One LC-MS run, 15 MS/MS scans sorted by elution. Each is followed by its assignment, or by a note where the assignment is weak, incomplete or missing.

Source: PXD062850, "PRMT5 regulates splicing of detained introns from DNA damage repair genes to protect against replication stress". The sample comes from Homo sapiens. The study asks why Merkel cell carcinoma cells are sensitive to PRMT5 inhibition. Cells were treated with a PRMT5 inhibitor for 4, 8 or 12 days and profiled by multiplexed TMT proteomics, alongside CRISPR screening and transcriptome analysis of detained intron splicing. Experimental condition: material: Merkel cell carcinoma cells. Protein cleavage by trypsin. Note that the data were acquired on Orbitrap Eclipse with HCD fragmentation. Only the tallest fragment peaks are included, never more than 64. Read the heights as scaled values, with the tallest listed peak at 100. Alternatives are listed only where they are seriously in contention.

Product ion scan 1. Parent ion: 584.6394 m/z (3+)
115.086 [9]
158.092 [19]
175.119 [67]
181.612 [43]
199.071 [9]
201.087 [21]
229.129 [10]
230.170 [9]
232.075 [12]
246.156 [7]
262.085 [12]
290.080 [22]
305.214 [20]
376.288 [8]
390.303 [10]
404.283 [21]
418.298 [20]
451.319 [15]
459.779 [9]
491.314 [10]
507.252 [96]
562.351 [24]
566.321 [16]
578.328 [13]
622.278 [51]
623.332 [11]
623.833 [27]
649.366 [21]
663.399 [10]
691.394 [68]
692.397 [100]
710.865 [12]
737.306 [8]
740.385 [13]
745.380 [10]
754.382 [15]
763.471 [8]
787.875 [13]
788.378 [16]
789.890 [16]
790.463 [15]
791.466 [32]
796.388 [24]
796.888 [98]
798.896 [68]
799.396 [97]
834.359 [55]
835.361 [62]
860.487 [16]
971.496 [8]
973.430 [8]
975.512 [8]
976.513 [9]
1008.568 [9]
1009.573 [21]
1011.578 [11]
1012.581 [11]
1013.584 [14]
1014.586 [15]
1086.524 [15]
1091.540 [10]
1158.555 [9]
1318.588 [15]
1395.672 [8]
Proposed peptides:
1. [TMTpro]-LC[Carbamidomethyl]ALRPDDSSSAR | 99%
Error: +0.4 ppm
Bond coverage: 9 of 12
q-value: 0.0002
Fragment ions: 175.12 [y1]; 246.16 [y2]; 507.25 [y5]; 622.28 [y6]; 737.31 [y7]; 834.36 [y8]; 418.30 [b1]; 578.33 [b2]; 649.37 [b3]; 459.78 [b5(2+)]; 623.33 [b8(2+)]; 158.09 [y1-17]; 229.13 [y2-17]; 973.43 [y9-17]; 1086.52 [y10-17]; 390.30 [a1]; 305.21 [cleaved tag]

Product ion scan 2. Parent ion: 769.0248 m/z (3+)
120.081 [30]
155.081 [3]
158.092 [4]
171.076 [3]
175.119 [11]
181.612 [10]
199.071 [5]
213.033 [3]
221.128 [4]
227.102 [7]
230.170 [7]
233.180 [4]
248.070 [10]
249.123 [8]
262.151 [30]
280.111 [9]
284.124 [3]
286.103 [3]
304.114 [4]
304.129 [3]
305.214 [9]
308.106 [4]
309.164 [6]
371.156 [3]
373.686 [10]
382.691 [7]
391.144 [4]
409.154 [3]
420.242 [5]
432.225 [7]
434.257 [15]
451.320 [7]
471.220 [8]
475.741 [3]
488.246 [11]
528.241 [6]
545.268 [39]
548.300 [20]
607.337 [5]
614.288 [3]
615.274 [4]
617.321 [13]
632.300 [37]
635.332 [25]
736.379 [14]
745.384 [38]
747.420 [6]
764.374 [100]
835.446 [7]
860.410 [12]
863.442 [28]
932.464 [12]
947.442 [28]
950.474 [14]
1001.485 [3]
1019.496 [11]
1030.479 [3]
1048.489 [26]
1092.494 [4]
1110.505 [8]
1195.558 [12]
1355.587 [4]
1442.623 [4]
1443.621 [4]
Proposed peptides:
1. [TMTpro]-ENSEVSC[Carbamidomethyl]FTSDLSGPESR | 99%
Error: +1.1 ppm
Bond coverage: 16 of 17
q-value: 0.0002
Fragment ions: 175.12 [y1]; 262.15 [y2]; 488.25 [y4]; 545.27 [y5]; 632.30 [y6]; 745.38 [y7]; 860.41 [y8]; 947.44 [y9]; 1048.49 [y10]; 1195.56 [y11]; 1355.59 [y12]; 1442.62 [y13]; 434.26 [b1]; 548.30 [b2]; 635.33 [b3]; 764.37 [b4]; 863.44 [b5]; 950.47 [b6]; 1110.51 [b7]; 158.09 [y1-17]; 471.22 [y4-17]; 528.24 [y5-17]; 614.29 [y6-18]; 615.27 [y6-17]; 1030.48 [y10-18]; 617.32 [b3-18]; 932.46 [b6-18]; 1092.49 [b7-18]; 607.34 [a3]; 736.38 [a4]; 835.45 [a5]; 155.08 [internal-GP]; 221.13 [internal-FT-28]; 227.10 [internal-PE]; 248.07 [internal-SC[Carbamidomethyl]]; 249.12 [internal-FT]; 280.11 [internal-C[Carbamidomethyl]F-28]; 284.12 [internal-GPE]; 286.10 [internal-TSD-18]; 304.11 [internal-TSD]; 308.11 [internal-C[Carbamidomethyl]F]; 371.16 [internal-SGPE]; 391.14 [internal-C[Carbamidomethyl]FT-18]; 409.15 [internal-C[Carbamidomethyl]FT]; 120.08 [immonium F]; 305.21 [cleaved tag]; 1443.62 [y13 M+1]

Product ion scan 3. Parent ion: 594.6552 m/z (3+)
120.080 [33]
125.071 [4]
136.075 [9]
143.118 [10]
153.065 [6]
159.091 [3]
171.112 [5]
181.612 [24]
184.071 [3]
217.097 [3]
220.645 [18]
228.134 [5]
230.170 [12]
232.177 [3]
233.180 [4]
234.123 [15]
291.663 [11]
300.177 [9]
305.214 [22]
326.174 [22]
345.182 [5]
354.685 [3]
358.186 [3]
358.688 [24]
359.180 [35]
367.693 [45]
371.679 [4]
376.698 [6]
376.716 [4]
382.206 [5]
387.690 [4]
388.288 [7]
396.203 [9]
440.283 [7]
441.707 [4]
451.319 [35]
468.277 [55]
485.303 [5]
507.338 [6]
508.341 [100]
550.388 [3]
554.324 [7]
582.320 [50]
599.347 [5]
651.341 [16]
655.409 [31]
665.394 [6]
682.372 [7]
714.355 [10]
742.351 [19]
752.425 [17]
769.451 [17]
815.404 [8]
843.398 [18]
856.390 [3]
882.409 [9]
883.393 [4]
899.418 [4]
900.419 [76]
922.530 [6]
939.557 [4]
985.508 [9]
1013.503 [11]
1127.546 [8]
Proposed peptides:
1. [TMTpro]-YNC[Carbamidomethyl]TGLNFGK[TMTpro] | 99%
Error: +0.6 ppm
Bond coverage: 9 of 9
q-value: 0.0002
Fragment ions: 451.32 [y1]; 508.34 [y2]; 655.41 [y3]; 769.45 [y4]; 939.56 [y6]; 468.28 [b1]; 582.32 [b2]; 742.35 [b3]; 843.40 [b4]; 900.42 [b5]; 1013.50 [b6]; 1127.55 [b7]; 752.43 [y4-17]; 376.72 [y4-17(2+)]; 922.53 [y6-17]; 882.41 [b5-18]; 883.39 [b5-17]; 440.28 [a1]; 554.32 [a2]; 714.36 [a3]; 815.40 [a4]; 985.51 [a6]; 143.12 [internal-GL-28]; 171.11 [internal-GL]; 228.13 [internal-LN]; 120.08 [immonium F]; 136.08 [immonium Y]; 305.21 [cleaved tag]

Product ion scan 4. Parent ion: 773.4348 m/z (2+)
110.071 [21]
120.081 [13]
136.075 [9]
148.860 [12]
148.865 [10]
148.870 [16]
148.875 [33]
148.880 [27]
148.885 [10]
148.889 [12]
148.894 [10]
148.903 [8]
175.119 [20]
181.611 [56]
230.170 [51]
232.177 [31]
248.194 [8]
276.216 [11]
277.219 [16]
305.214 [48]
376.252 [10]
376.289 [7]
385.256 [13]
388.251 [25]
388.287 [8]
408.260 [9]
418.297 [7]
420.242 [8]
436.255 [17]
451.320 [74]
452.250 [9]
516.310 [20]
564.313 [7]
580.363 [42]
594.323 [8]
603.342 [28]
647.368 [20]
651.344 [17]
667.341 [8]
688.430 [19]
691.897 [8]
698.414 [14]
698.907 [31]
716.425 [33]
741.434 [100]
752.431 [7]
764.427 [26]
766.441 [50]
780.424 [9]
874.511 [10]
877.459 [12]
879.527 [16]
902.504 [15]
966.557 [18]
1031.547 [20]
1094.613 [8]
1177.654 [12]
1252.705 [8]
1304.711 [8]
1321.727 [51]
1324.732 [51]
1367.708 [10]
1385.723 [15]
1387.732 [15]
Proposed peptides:
1. [TMTpro]-M[Oxidation]QSLWEK[TMTpro] | 99%
Error: +2.1 ppm
Bond coverage: 6 of 6
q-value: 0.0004
Fragment ions: 451.32 [y1]; 580.36 [y2]; 766.44 [y3]; 879.53 [y4]; 966.56 [y5]; 1094.61 [y6]; 452.25 [b1]; 667.34 [b3]; 780.42 [b4]; 516.31 [b2-64]; 603.34 [b3-64]; 716.43 [b4-64]; 902.50 [b5-64]; 1031.55 [b6-64]; 752.43 [a4]; 741.43 [parent-64(2+)]; 764.43 [parent-18(2+)]; 305.21 [cleaved tag]

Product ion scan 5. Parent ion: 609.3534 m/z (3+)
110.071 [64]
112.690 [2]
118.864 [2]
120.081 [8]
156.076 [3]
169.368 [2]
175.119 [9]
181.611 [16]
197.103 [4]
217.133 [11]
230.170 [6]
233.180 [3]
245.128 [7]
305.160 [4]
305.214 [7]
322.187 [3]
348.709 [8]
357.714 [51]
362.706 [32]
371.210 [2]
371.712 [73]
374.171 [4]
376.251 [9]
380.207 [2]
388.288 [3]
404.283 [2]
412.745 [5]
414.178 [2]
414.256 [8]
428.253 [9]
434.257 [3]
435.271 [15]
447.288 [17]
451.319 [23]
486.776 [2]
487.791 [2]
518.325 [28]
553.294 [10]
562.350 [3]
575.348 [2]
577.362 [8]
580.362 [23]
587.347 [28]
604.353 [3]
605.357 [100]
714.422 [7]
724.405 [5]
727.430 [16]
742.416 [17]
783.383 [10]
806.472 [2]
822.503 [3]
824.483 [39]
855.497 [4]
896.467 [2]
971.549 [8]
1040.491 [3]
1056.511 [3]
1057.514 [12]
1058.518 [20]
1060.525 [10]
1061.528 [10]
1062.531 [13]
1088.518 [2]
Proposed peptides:
1. [TMTpro]-TIPAHFFQEK[TMTpro] | 45%
2. [TMTpro]-AARREVEEEK[TMTpro] via the M+1 peak | 10%
Fragment ions under the best match: 451.32 [y1]; 580.36 [y2]; 855.50 [y4]; 428.25 [y4(2+)]; 824.48 [b5]; 412.75 [b5(2+)]; 971.55 [b6]; 562.35 [y2-18]; 806.47 [b5-18]; 110.07 [immonium H]; 120.08 [immonium F]; 305.21 [cleaved tag]

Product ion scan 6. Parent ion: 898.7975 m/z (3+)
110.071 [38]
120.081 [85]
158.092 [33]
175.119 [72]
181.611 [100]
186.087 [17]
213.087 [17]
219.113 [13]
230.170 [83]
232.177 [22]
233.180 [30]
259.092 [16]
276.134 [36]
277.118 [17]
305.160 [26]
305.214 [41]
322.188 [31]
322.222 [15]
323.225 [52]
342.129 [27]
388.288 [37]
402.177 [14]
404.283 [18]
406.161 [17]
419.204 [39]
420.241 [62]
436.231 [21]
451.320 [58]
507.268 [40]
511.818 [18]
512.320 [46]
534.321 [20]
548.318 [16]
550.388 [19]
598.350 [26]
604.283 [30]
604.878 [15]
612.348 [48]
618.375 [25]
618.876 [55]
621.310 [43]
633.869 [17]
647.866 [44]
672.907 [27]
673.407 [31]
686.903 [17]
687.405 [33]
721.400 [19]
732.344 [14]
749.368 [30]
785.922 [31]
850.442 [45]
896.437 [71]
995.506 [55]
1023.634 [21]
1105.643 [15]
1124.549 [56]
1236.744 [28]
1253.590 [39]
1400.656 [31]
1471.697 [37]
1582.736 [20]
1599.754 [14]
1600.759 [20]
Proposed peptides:
1. [TMTpro]-DK[TMTpro]NEQAFEEVFQNANFR | 99%
Error: +0.4 ppm
Bond coverage: 14 of 16
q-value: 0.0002
Fragment ions: 175.12 [y1]; 322.19 [y2]; 436.23 [y3]; 507.27 [y4]; 621.31 [y5]; 749.37 [y6]; 896.44 [y7]; 995.51 [y8]; 1124.55 [y9]; 1253.59 [y10]; 1400.66 [y11]; 1471.70 [y12]; 1599.75 [y13]; 420.24 [b1]; 548.32 [b4(2+)]; 612.35 [b5(2+)]; 647.87 [b6(2+)]; 721.40 [b7(2+)]; 785.92 [b8(2+)]; 850.44 [b9(2+)]; 158.09 [y1-17]; 305.16 [y2-17]; 419.20 [y3-17]; 604.28 [y5-17]; 732.34 [y6-17]; 1582.74 [y13-17]; 186.09 [internal-NA]; 219.11 [internal-AF]; 259.09 [internal-EE]; 276.13 [internal-FQ]; 277.12 [internal-FE]; 406.16 [internal-FEE]; 120.08 [immonium F]; 305.21 [cleaved tag]; 1600.76 [y13 M+1]

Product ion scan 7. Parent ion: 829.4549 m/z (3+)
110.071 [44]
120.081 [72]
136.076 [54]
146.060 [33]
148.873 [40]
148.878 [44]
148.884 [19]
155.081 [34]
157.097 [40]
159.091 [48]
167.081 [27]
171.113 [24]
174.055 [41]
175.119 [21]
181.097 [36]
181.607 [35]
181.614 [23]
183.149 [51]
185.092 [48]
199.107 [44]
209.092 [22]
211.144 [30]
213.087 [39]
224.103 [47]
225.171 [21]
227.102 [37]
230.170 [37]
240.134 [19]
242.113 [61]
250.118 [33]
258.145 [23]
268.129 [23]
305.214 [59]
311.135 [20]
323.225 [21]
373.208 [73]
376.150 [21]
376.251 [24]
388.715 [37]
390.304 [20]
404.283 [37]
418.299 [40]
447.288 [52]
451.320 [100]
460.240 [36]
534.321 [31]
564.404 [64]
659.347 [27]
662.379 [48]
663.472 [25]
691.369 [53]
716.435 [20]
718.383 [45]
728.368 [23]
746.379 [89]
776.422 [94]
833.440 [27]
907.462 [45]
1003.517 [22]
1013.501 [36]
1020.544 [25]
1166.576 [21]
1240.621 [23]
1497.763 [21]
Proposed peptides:
1. [TMTpro]-AASQNMIFPSPGSC[Carbamidomethyl]AVLK[TMTpro] | 99%
Error: +4.4 ppm
Bond coverage: 10 of 17
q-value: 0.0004
Fragment ions: 451.32 [y1]; 564.40 [y2]; 663.47 [y3]; 376.25 [b1]; 447.29 [b2]; 534.32 [b3]; 662.38 [b4]; 776.42 [b5]; 907.46 [b6]; 1020.54 [b7]; 1003.52 [b7-17]; 224.10 [internal-SPG-18]; 242.11 [internal-SPG]; 120.08 [immonium F]; 305.21 [cleaved tag]

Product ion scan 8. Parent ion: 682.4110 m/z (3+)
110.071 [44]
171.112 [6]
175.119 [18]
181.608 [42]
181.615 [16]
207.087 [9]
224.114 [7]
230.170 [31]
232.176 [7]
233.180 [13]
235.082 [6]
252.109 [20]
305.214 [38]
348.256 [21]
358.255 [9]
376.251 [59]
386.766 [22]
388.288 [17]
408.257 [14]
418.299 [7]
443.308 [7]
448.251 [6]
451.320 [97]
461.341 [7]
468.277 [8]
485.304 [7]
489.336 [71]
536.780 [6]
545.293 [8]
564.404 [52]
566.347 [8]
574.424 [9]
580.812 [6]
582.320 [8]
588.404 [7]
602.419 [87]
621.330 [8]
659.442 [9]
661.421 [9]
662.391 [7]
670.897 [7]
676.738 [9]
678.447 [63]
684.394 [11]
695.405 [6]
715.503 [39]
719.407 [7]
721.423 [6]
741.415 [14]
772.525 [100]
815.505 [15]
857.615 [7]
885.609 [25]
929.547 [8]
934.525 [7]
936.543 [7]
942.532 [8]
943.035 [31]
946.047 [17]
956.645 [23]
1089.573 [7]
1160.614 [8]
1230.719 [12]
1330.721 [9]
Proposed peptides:
1. [TMTpro]-ALLLGLAC[Carbamidomethyl]NHNLK[TMTpro] | 99%
Error: -0.0 ppm
Bond coverage: 12 of 12
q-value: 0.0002
Fragment ions: 451.32 [y1]; 564.40 [y2]; 678.45 [y3]; 815.51 [y4]; 408.26 [y4(2+)]; 929.55 [y5]; 1089.57 [y6]; 545.29 [y6(2+)]; 1160.61 [y7]; 580.81 [y7(2+)]; 1330.72 [y9]; 376.25 [b1]; 489.34 [b2]; 602.42 [b3]; 715.50 [b4]; 772.53 [b5]; 885.61 [b6]; 956.65 [b7]; 1230.72 [b9]; 684.39 [b10(2+)]; 741.42 [b11(2+)]; 661.42 [y3-17]; 536.78 [y6-17(2+)]; 348.26 [a1]; 461.34 [a2]; 574.42 [a3]; 857.62 [a6]; 676.74 [parent-17(3+)]; 171.11 [internal-LG]; 224.11 [internal-NH-28]; 252.11 [internal-NH]; 110.07 [immonium H]; 305.21 [cleaved tag]

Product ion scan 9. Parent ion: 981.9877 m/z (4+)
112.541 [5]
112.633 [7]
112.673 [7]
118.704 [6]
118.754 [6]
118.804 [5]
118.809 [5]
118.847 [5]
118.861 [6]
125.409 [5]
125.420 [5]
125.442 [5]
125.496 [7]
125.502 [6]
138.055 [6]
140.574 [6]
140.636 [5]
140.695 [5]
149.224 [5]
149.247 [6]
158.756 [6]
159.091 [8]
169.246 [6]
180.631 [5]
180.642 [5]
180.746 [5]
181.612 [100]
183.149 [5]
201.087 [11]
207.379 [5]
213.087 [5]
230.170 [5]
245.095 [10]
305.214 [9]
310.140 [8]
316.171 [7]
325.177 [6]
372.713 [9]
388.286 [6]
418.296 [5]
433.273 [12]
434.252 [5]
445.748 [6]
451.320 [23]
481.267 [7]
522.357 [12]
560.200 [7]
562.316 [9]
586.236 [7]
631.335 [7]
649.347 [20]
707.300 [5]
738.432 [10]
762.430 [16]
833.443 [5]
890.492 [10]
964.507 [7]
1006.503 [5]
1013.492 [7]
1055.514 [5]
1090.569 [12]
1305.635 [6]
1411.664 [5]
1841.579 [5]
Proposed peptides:
1. [TMTpro]-QESLQAEVIPDPM[Oxidation]EGEQTWPTEEELSEAK[TMTpro] | 90%
Error: +2.5 ppm
Bond coverage: 9 of 28
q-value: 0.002
Fragment ions: 451.32 [y1]; 522.36 [y2]; 738.43 [y4]; 433.27 [b1]; 562.32 [b2]; 649.35 [b3]; 762.43 [b4]; 890.49 [b5]; 1090.57 [b7]; 631.34 [b3-18]; 310.14 [internal-PDP]; 560.20 [internal-PM[Oxidation]EGE]; 586.24 [internal-PTEEE]; 159.09 [immonium W]; 305.21 [cleaved tag]

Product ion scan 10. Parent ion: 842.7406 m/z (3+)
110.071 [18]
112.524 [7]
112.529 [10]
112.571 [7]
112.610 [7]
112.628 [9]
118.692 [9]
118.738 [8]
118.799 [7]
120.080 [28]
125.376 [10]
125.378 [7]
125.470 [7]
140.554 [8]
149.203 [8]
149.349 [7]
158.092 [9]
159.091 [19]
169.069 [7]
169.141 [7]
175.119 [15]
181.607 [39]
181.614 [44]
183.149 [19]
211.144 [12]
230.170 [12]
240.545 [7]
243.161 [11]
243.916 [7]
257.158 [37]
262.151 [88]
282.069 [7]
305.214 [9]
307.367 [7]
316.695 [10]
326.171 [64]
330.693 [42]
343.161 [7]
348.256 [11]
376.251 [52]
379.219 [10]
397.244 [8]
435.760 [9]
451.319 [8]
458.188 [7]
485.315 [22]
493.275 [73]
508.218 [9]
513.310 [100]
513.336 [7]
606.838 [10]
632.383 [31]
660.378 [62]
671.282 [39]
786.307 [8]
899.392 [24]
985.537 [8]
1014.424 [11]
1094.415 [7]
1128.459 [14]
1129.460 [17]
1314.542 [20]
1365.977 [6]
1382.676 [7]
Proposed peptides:
1. [TMTpro]-AHFPLDVQWNDLDYMDSR | 99%
Error: +1.2 ppm
Bond coverage: 15 of 17
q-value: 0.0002
Fragment ions: 175.12 [y1]; 262.15 [y2]; 508.22 [y4]; 671.28 [y5]; 786.31 [y6]; 899.39 [y7]; 1014.42 [y8]; 1128.46 [y9]; 1314.54 [y10]; 376.25 [b1]; 513.31 [b2]; 257.16 [b2(2+)]; 660.38 [b3]; 330.69 [b3(2+)]; 379.22 [b4(2+)]; 435.76 [b5(2+)]; 985.54 [b6]; 493.28 [b6(2+)]; 606.84 [b8(2+)]; 158.09 [y1-17]; 348.26 [a1]; 485.32 [a2]; 632.38 [a3]; 183.15 [internal-PL-28]; 211.14 [internal-PL]; 326.17 [internal-PLD]; 343.16 [internal-DVQ]; 458.19 [internal-NDLD]; 110.07 [immonium H]; 120.08 [immonium F]; 159.09 [immonium W]; 305.21 [cleaved tag]; 1129.46 [y9 M+1]

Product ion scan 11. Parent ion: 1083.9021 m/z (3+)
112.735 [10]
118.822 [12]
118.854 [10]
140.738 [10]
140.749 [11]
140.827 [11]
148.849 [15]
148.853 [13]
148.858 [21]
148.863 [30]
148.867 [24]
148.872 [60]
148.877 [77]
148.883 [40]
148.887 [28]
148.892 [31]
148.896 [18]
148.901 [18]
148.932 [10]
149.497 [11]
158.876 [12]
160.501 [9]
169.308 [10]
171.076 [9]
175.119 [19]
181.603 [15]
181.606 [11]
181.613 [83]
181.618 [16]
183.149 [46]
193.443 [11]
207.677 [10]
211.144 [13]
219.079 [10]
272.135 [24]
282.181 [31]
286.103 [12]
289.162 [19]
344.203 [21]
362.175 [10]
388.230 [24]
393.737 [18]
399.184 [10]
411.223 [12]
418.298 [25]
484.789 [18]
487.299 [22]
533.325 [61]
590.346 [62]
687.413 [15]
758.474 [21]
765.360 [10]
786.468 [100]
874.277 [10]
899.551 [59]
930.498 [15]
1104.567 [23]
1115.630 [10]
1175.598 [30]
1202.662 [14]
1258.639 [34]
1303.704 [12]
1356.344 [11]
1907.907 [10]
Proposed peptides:
1. [TMTpro]-IDGPVISESTPIAETIM[Oxidation]ASSNESLVVNR | 99%
Error: +2.3 ppm
Bond coverage: 15 of 27
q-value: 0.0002
Fragment ions: 175.12 [y1]; 289.16 [y2]; 388.23 [y3]; 487.30 [y4]; 930.50 [y8]; 1104.57 [y10]; 1175.60 [y11]; 418.30 [b1]; 533.33 [b2]; 590.35 [b3]; 786.47 [b5]; 899.55 [b6]; 1115.63 [b8]; 1202.66 [b9]; 1303.70 [b10]; 272.14 [y2-17]; 1258.64 [y12-64]; 758.47 [a5]; 282.18 [internal-PIA]; 362.18 [internal-TIM[Oxidation]]; 411.22 [internal-PIAE]

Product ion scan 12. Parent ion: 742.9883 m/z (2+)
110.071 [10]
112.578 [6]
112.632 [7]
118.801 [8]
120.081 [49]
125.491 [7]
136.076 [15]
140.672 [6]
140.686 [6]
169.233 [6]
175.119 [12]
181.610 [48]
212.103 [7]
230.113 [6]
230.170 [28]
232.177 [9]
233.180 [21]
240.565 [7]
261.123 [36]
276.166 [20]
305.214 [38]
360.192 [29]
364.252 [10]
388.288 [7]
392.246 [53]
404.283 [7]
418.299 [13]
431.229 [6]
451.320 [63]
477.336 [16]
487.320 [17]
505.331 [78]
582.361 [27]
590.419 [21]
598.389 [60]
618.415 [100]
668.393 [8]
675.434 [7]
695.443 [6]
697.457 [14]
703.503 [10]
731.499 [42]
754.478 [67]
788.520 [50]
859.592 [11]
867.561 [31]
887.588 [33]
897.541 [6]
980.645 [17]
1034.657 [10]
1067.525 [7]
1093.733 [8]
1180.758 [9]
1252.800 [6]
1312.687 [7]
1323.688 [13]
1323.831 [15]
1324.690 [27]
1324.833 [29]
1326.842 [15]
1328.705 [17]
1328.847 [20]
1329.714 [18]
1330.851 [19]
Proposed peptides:
1. [TMTpro]-SLLIGVFK[TMTpro] | 99%
Error: -0.2 ppm
Bond coverage: 7 of 7
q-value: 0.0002
Fragment ions: 451.32 [y1]; 598.39 [y2]; 697.46 [y3]; 754.48 [y4]; 867.56 [y5]; 980.65 [y6]; 1093.73 [y7]; 392.25 [b1]; 505.33 [b2]; 618.42 [b3]; 731.50 [b4]; 788.52 [b5]; 887.59 [b6]; 1034.66 [b7]; 487.32 [b2-18]; 364.25 [a1]; 477.34 [a2]; 590.42 [a3]; 703.50 [a4]; 859.59 [a6]; 120.08 [immonium F]; 305.21 [cleaved tag]

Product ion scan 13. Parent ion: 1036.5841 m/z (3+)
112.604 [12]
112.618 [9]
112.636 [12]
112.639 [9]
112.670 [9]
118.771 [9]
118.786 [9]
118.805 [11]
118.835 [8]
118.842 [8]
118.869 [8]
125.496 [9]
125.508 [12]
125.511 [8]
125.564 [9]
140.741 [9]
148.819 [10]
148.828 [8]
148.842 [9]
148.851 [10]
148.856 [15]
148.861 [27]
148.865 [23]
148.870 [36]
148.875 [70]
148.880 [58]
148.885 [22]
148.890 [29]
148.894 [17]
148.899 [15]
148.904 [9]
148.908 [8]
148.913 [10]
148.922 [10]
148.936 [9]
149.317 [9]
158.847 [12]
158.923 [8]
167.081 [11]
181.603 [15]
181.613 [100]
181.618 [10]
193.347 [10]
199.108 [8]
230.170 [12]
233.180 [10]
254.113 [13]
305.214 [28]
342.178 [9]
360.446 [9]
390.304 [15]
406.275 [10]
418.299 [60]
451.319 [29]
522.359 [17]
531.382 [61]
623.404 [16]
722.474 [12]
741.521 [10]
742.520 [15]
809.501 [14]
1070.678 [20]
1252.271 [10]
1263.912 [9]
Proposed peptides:
1. [TMTpro]-ILPISLEPSSSTEPTQSNLSVTAK[TMTpro] | 90%
Error: +1.5 ppm
Bond coverage: 9 of 23
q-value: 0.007
Fragment ions: 451.32 [y1]; 522.36 [y2]; 623.40 [y3]; 722.47 [y4]; 809.50 [y5]; 418.30 [b1]; 531.38 [b2]; 741.52 [b4]; 1070.68 [b7]; 390.30 [a1]; 305.21 [cleaved tag]

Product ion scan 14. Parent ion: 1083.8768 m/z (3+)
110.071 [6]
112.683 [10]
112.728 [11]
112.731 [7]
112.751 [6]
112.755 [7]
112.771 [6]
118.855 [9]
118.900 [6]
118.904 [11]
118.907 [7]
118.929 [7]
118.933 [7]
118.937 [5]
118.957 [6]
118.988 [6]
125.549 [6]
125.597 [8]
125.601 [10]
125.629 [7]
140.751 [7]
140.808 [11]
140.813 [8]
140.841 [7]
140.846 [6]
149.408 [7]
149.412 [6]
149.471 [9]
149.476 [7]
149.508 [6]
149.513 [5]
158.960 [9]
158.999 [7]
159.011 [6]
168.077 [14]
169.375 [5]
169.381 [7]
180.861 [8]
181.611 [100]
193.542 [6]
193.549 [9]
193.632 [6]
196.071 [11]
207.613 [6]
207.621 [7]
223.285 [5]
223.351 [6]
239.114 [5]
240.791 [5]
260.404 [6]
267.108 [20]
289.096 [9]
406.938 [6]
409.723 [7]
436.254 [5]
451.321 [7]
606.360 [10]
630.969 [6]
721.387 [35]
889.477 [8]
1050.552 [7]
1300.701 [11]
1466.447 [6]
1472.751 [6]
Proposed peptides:
1. [TMTpro]-MGLDPAC[Carbamidomethyl]QVDIIC[Carbamidomethyl]GDHLLEQYQTLR | 90%
Error: +4.1 ppm
Bond coverage: 7 of 24
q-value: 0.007
Fragment ions: 1050.55 [y8]; 1300.70 [y10]; 1472.75 [y12]; 436.25 [b1]; 606.36 [b3]; 721.39 [b4]; 889.48 [b6]; 110.07 [immonium H]

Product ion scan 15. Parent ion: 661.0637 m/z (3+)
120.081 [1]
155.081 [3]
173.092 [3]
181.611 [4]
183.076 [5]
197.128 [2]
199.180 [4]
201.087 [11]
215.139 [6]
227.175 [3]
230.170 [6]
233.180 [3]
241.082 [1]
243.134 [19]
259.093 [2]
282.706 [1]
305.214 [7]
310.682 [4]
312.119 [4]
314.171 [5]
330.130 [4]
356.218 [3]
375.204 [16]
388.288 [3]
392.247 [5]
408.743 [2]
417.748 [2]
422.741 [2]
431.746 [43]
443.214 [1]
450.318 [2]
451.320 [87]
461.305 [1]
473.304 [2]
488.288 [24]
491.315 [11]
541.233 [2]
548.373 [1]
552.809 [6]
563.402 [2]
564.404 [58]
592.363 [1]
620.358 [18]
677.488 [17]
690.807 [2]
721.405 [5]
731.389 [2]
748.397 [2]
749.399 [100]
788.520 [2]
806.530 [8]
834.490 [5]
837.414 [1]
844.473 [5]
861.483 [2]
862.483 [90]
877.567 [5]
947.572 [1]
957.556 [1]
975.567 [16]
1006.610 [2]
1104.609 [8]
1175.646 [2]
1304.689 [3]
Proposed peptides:
1. [TMTpro]-SVEELLEAELLK[TMTpro] | 99%
Error: +2.7 ppm
Bond coverage: 11 of 11
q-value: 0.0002
Fragment ions: 451.32 [y1]; 564.40 [y2]; 282.71 [y2(2+)]; 677.49 [y3]; 806.53 [y4]; 877.57 [y5]; 1006.61 [y6]; 392.25 [b1]; 491.32 [b2]; 620.36 [b3]; 749.40 [b4]; 862.48 [b5]; 975.57 [b6]; 1104.61 [b7]; 1175.65 [b8]; 1304.69 [b9]; 788.52 [y4-18]; 473.30 [b2-18]; 731.39 [b4-18]; 844.47 [b5-18]; 957.56 [b6-18]; 592.36 [a3]; 721.41 [a4]; 834.49 [a5]; 947.57 [a6]; 173.09 [internal-EA-28]; 183.08 [internal-EA-18]; 199.18 [internal-LL-28]; 201.09 [internal-EA]; 215.14 [internal-EL-28]; 227.18 [internal-LL]; 241.08 [internal-EE-18]; 243.13 [internal-EL]; 259.09 [internal-EE]; 312.12 [internal-EAE-18]; 314.17 [internal-LEA]; 330.13 [internal-EAE]; 356.22 [internal-ELL]; 443.21 [internal-LEAE]; 305.21 [cleaved tag]